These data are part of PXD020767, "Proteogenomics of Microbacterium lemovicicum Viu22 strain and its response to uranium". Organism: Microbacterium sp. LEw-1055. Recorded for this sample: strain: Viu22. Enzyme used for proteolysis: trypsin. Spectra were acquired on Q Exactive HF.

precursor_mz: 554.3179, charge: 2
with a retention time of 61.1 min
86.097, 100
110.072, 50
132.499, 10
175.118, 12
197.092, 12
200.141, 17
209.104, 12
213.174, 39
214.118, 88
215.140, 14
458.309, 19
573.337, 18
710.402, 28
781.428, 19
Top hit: VNIAHDLLGR (prob. 0.99)
PTMs: none; Formula: C48H82N16O14; Matched intensity: 82%; Backbone bonds with an ion: 6 of 9; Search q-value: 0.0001; Precursor neutral mass: 1106.621 Da; Residues the ladder does not order: V1-N2, L7-G9
Matched peaks: 86.10: immonium L/I; 110.07: immonium H; 175.12: y_1; 197.09: b_2-17; 209.10: internal-AH; 214.12: b_2; 458.31: y_4; 573.34: y_5; 710.40: y_6; 781.43: y_7